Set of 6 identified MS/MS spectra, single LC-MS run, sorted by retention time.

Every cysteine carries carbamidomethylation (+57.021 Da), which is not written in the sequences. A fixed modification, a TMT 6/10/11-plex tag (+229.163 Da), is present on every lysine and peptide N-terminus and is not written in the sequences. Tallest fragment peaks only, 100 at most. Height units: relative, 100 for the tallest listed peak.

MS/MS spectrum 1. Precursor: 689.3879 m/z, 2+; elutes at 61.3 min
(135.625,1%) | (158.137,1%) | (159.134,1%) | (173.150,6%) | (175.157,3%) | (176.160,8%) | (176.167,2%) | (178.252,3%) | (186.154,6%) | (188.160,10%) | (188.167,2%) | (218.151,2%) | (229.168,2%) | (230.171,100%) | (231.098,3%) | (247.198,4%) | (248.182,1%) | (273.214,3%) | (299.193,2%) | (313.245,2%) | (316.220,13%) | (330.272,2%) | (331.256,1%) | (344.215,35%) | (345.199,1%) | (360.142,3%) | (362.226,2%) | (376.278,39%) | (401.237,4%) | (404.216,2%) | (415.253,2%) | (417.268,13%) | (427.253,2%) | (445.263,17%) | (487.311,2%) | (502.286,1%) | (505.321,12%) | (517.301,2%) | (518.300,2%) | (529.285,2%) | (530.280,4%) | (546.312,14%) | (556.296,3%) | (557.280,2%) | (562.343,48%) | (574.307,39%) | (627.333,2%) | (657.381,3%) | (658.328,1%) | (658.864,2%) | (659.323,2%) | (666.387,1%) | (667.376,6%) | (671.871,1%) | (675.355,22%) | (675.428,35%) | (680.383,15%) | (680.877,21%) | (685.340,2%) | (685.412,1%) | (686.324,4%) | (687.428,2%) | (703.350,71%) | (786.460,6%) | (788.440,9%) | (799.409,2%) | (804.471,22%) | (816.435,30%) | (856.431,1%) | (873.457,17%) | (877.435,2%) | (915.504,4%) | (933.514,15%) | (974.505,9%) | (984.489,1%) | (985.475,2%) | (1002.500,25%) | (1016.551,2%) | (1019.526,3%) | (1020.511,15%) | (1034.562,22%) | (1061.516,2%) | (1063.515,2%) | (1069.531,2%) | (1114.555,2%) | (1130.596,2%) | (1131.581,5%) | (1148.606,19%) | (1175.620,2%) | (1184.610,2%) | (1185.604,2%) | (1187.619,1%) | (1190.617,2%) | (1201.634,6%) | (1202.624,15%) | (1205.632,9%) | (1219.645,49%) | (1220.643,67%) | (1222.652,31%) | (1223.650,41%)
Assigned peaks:
m/z 230.171: intact tag
m/z 231.098: TE internal
m/z 316.220: a1
m/z 344.215: b1
m/z 360.142: TEE internal
m/z 376.278: y1
m/z 417.268: a2
m/z 427.253: b2-H2O
m/z 445.263: b2
m/z 487.311: y2-H2O
m/z 505.321: y2
m/z 546.312: a3
m/z 556.296: b3-H2O
m/z 557.280: b3-NH3
m/z 562.343: y3
m/z 574.307: b3
m/z 675.355: a4
m/z 675.428: y4
m/z 680.383: precursor-H2O(2+)
m/z 680.877: precursor-NH3(2+)
m/z 685.340: b4-H2O
m/z 686.324: b4-NH3
m/z 703.350: b4
m/z 786.460: y5-H2O
m/z 788.440: a5
m/z 799.409: b5-NH3
m/z 804.471: y5
m/z 816.435: b5
m/z 856.431: b6-NH3
m/z 873.457: b6
m/z 915.504: y6-H2O
m/z 933.514: y6
m/z 974.505: a7
m/z 984.489: b7-H2O
m/z 985.475: b7-NH3
m/z 1002.500: b7
m/z 1016.551: y7-H2O
m/z 1034.562: y7
ID: NTEELGEK - very high, 99%
Mods: only the fixed ones
Matched intensity: 64%
Organism: Desulfitobacterium hafniense

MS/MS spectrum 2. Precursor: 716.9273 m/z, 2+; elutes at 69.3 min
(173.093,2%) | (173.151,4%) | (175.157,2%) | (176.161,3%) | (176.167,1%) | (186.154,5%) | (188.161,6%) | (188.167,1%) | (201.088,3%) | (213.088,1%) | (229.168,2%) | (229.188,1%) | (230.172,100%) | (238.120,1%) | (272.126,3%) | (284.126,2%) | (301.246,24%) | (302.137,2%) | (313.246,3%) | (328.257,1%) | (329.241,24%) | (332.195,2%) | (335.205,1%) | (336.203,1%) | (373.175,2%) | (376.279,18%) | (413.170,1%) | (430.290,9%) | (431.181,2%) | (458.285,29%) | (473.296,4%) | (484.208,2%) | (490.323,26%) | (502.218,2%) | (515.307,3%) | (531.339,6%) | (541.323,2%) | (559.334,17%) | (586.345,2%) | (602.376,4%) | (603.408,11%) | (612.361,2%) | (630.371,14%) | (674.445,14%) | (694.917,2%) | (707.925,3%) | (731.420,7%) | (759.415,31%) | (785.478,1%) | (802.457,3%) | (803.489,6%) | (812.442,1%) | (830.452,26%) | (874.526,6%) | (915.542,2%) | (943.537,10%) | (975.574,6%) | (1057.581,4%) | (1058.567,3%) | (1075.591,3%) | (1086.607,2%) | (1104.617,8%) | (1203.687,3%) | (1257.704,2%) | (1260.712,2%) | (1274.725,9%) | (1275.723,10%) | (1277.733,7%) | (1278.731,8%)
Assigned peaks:
m/z 173.093: TA internal
m/z 201.088: AE internal
m/z 230.172: intact tag
m/z 272.126: AEA internal
m/z 284.126: ETA-H2O internal
m/z 301.246: a1
m/z 302.137: ETA internal
m/z 329.241: b1
m/z 373.175: TAEA internal
m/z 376.279: y1
m/z 430.290: a2
m/z 431.181: ETAE internal
m/z 458.285: b2
m/z 473.296: y2-NH3
m/z 490.323: y2
m/z 531.339: a3
m/z 541.323: b3-H2O
m/z 559.334: b3
m/z 602.376: a4
m/z 603.408: y3
m/z 612.361: b4-H2O
m/z 630.371: b4
m/z 674.445: y4
m/z 707.925: precursor-H2O(2+)
m/z 731.420: a5
m/z 759.415: b5
m/z 785.478: y5-H2O
m/z 802.457: a6
m/z 803.489: y5
m/z 812.442: b6-H2O
m/z 830.452: b6
m/z 874.526: y6
m/z 915.542: a7
m/z 943.537: b7
m/z 975.574: y7
m/z 1057.581: b8
m/z 1086.607: y8-H2O
m/z 1104.617: y8
ID: VETAEAINK - very high, 99%
Mods: only the fixed ones
Matched intensity: 82%
Organism: Desulfitobacterium hafniense

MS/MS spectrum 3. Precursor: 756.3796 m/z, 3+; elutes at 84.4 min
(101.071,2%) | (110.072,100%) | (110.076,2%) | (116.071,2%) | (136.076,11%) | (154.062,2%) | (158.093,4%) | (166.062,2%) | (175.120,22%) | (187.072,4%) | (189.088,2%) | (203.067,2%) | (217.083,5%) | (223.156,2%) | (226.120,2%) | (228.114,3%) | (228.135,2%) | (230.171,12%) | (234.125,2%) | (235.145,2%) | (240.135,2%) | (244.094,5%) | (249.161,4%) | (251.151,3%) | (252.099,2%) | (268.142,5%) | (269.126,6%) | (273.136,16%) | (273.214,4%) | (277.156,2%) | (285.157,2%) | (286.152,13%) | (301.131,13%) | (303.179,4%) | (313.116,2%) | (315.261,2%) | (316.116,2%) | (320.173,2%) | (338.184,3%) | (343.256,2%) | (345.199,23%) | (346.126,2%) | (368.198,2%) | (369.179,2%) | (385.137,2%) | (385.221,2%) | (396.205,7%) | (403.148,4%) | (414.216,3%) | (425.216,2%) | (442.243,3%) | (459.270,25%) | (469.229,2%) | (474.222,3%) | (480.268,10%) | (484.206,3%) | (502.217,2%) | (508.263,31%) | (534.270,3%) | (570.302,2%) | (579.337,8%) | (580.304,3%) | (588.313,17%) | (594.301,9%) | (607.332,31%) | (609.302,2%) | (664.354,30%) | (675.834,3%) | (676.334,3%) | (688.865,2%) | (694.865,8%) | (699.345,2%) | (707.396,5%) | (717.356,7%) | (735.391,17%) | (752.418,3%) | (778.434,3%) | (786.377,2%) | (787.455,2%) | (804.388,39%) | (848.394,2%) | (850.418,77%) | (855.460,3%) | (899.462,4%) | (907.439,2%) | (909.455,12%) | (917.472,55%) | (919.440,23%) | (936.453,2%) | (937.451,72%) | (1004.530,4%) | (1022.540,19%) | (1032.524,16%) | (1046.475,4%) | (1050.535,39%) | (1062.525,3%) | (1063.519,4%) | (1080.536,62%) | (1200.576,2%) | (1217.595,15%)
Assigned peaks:
m/z 101.071: imm. Q
m/z 110.072: imm. H
m/z 136.076: imm. Y
m/z 158.093: y1-NH3
m/z 175.120: y1
m/z 187.072: AD internal
m/z 189.088: SE-CO internal
m/z 203.067: DS internal
m/z 217.083: SE internal
m/z 223.156: LH-CO internal
m/z 228.135: VQ internal
m/z 230.171: intact tag
m/z 244.094: GAD internal
m/z 249.161: YL-CO internal
m/z 251.151: LH internal
m/z 273.136: HY-CO internal
m/z 277.156: YL internal
m/z 285.157: GVQ internal
m/z 286.152: y2-NH3
m/z 301.131: HY internal
m/z 303.179: y2
m/z 316.116: EEG internal
m/z 320.173: SLH-H2O internal
m/z 338.184: SLH internal
m/z 345.199: b1
m/z 346.126: SEE internal
m/z 385.221: y3-NH3
m/z 403.148: SEEG internal
m/z 414.216: LHY internal
m/z 442.243: y4-NH3
m/z 459.270: y4
m/z 480.268: a2
m/z 508.263: b2
m/z 570.302: y5-H2O
m/z 579.337: a3
m/z 588.313: y5
m/z 594.301: b9(2+)
m/z 607.332: b3
m/z 609.302: y10(2+)
m/z 664.354: b4
m/z 675.834: b10(2+)
m/z 676.334: b10(2+) isotope
m/z 699.345: y6-H2O
m/z 707.396: a5
m/z 717.356: y6
m/z 735.391: b5
m/z 786.377: y7-H2O
m/z 804.388: y7
m/z 850.418: b6
m/z 899.462: y8-H2O
m/z 909.455: a7
m/z 917.472: y8
m/z 919.440: b7-H2O
m/z 937.451: b7
m/z 1022.540: a8
m/z 1032.524: b8-H2O
m/z 1050.535: b8
m/z 1062.525: y9-H2O
m/z 1063.519: y9-NH3
m/z 1080.536: y9
m/z 1200.576: y10-NH3
m/z 1217.595: y10
ID: DYVGADSLHYLSEEGVQR - very high, 99%
Mods: only the fixed ones
Matched intensity: 89%
Organism: Desulfitobacterium hafniense

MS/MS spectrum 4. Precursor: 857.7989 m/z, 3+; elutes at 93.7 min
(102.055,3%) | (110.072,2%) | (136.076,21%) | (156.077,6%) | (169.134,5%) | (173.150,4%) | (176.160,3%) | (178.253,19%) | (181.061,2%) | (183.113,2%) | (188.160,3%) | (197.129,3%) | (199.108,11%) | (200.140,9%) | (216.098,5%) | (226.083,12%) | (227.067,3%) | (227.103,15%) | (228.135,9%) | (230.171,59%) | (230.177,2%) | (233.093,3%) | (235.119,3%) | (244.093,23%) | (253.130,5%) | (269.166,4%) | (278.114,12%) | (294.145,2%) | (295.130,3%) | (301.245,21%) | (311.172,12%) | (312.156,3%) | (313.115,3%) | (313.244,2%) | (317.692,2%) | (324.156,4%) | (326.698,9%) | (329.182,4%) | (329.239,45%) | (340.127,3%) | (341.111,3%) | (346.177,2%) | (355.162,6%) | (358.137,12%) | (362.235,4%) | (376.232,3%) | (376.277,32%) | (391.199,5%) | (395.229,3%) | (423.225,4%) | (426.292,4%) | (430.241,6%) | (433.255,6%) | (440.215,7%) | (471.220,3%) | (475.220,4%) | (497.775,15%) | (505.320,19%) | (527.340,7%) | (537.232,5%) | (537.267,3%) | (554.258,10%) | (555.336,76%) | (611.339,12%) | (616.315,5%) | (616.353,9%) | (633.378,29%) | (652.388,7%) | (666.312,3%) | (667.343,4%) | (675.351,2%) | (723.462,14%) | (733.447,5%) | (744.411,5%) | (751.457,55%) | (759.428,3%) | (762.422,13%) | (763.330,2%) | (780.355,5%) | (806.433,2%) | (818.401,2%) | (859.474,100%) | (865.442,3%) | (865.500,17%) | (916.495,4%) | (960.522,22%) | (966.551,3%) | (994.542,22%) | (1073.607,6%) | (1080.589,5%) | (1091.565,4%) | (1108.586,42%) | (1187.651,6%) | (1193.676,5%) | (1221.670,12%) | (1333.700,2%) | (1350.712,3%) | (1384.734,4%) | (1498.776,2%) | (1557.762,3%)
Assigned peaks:
m/z 102.055: imm. E
m/z 136.076: imm. Y
m/z 169.134: PV-CO internal
m/z 197.129: PV internal
m/z 199.108: TP internal
m/z 200.140: NI-CO internal
m/z 216.098: NE-CO internal
m/z 226.083: NE-H2O internal
m/z 227.103: PE internal
m/z 228.135: NI internal
m/z 230.171: intact tag
m/z 244.093: NE internal
m/z 278.114: YN internal
m/z 301.245: a1
m/z 311.172: PVN internal
m/z 324.156: PEP internal
m/z 329.182: NLT internal
m/z 329.239: b1
m/z 340.127: NEN-H2O internal
m/z 355.162: PEQ internal
m/z 358.137: NEN internal
m/z 376.277: y1
m/z 391.199: NIY internal
m/z 423.225: PEPV internal
m/z 426.292: b2
m/z 430.241: y5(2+)
m/z 440.215: EPVN internal
m/z 471.220: NENI internal
m/z 505.320: y2
m/z 527.340: a3
m/z 537.267: PEPVN internal
m/z 554.258: PVNEN internal
m/z 555.336: b3
m/z 616.353: y3-NH3
m/z 633.378: y3
m/z 652.388: b4
m/z 666.312: PEPVNE internal
m/z 667.343: y9-NH3(2+)
m/z 723.462: a5
m/z 733.447: b5-H2O
m/z 744.411: y4-H2O
m/z 751.457: b5
m/z 762.422: y4
m/z 859.474: y5
m/z 865.500: b6
m/z 960.522: y6
m/z 966.551: a7
m/z 994.542: b7
m/z 1073.607: y7
m/z 1080.589: a8
m/z 1091.565: b8-NH3
m/z 1108.586: b8
m/z 1187.651: y8
m/z 1193.676: a9
m/z 1221.670: b9
m/z 1350.712: y9
m/z 1384.734: b10
m/z 1498.776: b11
ID: VPEPVNENIYNLTPEQEK - very high, 99%
Mods: only the fixed ones
Matched intensity: 83%
Organism: Desulfitobacterium hafniense

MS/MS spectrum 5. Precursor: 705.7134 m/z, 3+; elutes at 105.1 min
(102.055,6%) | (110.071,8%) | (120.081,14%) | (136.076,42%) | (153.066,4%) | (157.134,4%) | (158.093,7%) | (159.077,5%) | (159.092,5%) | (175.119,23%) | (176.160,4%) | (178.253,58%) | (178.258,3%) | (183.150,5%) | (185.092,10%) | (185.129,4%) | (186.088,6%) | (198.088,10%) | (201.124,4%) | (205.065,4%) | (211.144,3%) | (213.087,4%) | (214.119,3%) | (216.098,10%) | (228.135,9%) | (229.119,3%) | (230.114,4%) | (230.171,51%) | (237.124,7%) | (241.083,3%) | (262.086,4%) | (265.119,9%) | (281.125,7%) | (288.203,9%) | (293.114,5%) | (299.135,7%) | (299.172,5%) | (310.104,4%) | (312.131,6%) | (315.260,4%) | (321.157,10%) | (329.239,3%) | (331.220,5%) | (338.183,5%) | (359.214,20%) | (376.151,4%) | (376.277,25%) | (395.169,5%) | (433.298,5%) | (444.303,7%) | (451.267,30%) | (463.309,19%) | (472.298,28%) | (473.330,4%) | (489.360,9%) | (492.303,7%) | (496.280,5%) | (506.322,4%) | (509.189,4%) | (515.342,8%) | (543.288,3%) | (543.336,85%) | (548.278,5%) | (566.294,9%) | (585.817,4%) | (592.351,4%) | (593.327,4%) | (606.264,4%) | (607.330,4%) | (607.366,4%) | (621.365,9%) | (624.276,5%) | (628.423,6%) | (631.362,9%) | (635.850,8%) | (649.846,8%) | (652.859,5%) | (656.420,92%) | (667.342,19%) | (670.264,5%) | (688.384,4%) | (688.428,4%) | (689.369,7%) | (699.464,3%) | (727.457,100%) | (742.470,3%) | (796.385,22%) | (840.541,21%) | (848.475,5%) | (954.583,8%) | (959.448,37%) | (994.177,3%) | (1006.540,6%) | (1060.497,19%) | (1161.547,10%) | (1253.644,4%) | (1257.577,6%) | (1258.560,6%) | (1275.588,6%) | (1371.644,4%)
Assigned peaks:
m/z 102.055: imm. E
m/z 136.076: imm. Y
m/z 157.134: LA-CO internal
m/z 158.093: y1-NH3
m/z 175.119: y1
m/z 185.129: LA internal
m/z 198.088: NT-H2O internal
m/z 201.124: DI-CO internal
m/z 216.098: NT internal
m/z 228.135: LN internal
m/z 229.119: DI internal
m/z 230.171: intact tag
m/z 237.124: TY-CO internal
m/z 265.119: TY internal
m/z 293.114: YE internal
m/z 299.172: ALN internal
m/z 321.157: y2-NH3
m/z 331.220: a1
m/z 338.183: y2
m/z 359.214: b1
m/z 444.303: a2
m/z 451.267: y3
m/z 472.298: b2
m/z 509.189: YETD internal
m/z 515.342: a3
m/z 543.336: b3
m/z 566.294: y4
m/z 628.423: a4
m/z 656.420: b4
m/z 667.342: y5
m/z 699.464: a5
m/z 727.457: b5
m/z 796.385: y6
m/z 840.541: b6
m/z 954.583: b7
m/z 959.448: y7
m/z 1060.497: y8
m/z 1161.547: y9
m/z 1257.577: y10-H2O
m/z 1258.560: y10-NH3
m/z 1275.588: y10
m/z 1371.644: y11-NH3
ID: ELALALNTTYETDIYR - very high, 99%
Mods: only the fixed ones
Matched intensity: 66%
Organism: Desulfitobacterium hafniense

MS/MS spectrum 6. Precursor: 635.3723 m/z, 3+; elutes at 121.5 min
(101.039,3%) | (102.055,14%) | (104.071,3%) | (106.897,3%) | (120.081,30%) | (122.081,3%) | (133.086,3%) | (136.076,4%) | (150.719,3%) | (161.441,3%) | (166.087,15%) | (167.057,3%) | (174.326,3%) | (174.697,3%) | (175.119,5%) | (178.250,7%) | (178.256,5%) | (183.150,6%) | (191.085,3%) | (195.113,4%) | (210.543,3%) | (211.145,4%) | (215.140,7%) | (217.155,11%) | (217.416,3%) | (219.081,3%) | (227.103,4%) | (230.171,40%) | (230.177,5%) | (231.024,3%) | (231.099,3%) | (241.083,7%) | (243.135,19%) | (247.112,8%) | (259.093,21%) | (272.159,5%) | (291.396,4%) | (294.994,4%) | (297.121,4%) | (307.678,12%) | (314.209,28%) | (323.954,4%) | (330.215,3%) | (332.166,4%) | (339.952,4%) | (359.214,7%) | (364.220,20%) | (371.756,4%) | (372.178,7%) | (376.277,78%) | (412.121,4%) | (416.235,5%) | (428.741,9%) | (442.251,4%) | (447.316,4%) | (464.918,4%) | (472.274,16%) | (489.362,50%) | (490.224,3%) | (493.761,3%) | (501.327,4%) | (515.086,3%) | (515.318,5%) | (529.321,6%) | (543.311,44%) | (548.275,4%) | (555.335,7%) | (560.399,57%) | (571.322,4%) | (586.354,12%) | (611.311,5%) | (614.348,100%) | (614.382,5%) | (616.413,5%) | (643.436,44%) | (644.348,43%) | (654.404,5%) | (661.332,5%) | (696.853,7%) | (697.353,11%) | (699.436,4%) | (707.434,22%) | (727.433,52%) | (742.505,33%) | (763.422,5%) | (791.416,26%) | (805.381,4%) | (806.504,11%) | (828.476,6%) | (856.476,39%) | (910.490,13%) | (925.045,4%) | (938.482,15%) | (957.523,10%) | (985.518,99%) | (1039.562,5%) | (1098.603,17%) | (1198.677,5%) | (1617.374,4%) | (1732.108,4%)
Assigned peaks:
m/z 102.055: imm. E
m/z 191.085: M(ox)A-CO internal
m/z 215.140: LE-CO internal
m/z 219.081: M(ox)A internal
m/z 230.171: intact tag
m/z 231.099: EE-CO internal
m/z 241.083: EE-H2O internal
m/z 243.135: LE internal
m/z 247.112: VM(ox) internal
m/z 259.093: EE internal
m/z 332.166: M(ox)AL internal
m/z 372.178: LEE internal
m/z 376.277: y1
m/z 472.274: b3
m/z 489.362: y2
m/z 515.318: a4
m/z 543.311: b4
m/z 560.399: y3
m/z 586.354: a5
m/z 614.348: b5
m/z 643.436: y4-CH4SO
m/z 699.436: a6
m/z 707.434: y4
m/z 727.433: b6
m/z 742.505: y5-CH4SO
m/z 806.504: y5
m/z 828.476: a7
m/z 856.476: b7
m/z 957.523: a8
m/z 985.518: b8
m/z 1098.603: b9
ID: AGNAALEEIVM(ox)ALK - very high, 99%
Mods: oxidation on M11
Matched intensity: 64%
Organism: Desulfitobacterium hafniense

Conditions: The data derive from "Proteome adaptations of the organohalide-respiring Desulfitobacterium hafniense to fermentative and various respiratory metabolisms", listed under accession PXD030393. This sample is of Desulfitobacterium hafniense DCB-2 origin. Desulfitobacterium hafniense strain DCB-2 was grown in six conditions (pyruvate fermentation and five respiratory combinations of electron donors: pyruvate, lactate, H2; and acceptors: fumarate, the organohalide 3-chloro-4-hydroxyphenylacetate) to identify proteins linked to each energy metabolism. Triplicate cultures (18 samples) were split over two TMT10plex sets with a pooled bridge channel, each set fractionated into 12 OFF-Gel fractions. Conditions of this sample: strain: DCB-2; material: cells; extract: OFF-Gel peptide fraction; fraction: 01. Proteins were subjected to digestion with trypsin. Peptides were fragmented with HCD and the spectra were recorded on Orbitrap Fusion Lumos.